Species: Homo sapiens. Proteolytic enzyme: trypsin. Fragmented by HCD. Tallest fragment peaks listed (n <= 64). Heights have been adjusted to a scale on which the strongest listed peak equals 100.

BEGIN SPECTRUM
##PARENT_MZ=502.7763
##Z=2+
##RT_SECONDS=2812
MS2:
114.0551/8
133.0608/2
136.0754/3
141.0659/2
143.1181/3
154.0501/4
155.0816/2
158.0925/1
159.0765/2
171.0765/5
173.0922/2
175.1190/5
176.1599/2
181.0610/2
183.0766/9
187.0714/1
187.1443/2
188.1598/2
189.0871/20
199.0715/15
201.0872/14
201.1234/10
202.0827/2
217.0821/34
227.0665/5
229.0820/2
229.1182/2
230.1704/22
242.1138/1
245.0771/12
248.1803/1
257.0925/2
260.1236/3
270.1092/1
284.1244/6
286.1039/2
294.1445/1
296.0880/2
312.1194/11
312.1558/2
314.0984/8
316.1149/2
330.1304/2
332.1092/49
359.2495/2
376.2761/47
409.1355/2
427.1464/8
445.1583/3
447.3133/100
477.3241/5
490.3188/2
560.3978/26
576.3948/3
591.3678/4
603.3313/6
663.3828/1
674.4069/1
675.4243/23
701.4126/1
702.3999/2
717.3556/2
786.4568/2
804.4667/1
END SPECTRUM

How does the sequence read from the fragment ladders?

For precursor m/z 502.7763 and charge 2+: neutral mass 1003.538 Da.

y series, read from the C-terminus, starting from water plus a proton (19.018):
y1 376.2761: +357.2583 = K(+229.16)
y2 447.3133: +71.0372 = A
y3 560.3978: +113.0845 = L/I
y4 675.4243: +115.0265 = D
y5 804.4667: +129.0424 = E
Subtract the last y ion from the whole peptide (MH+): 200.08 = a gap that could be A + E

From the N-terminus, the b series, with one proton (1.007) as its origin:
b1 114.0551: +113.0478 = A with the terminal +42.01
b2 201.0872: +87.0321 = S
b3 330.1304: +129.0432 = E
b4 445.1583: +115.0279 = D
How far from the last b ion to MH+ minus water? 541.38 = a stretch that the mass alone does not identify

Match = (ac)-ASEDIAK(tmt), mass (calc.) = 1003.539 Da. These steps cannot tell L from I.

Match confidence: 0.99
Peak labels:
| m/z | ion |
|---|---|
| 376.2761 | y1 +K(tmt) |
| 447.3133 | y2 +A |
| 560.3978 | y3 +I |
| 675.4243 | y4 +D |
| 804.4667 | y5 +E |
| 114.0551 | b1 +(ac)-A |
| 201.0872 | b2 +S |
| 330.1304 | b3 +E |
| 445.1583 | b4 +D |
| 359.2495 | y1-NH3 |
| 786.4568 | y5-H2O |
| 183.0766 | b2-H2O |
| 312.1194 | b3-H2O |
| 427.1464 | b4-H2O |
| 173.0922 | a2 |
| 189.0871 | internal-SE-CO |
| 199.0715 | internal-SE-H2O |
| 201.1234 | internal-DI-CO |
| 217.0821 | internal-SE |
| 227.0665 | internal-ED-H2O |
| 229.1182 | internal-DI |
| 245.0771 | internal-ED |
| 314.0984 | internal-SED-H2O |
| 332.1092 | internal-SED |
| 230.1704 | tag ion |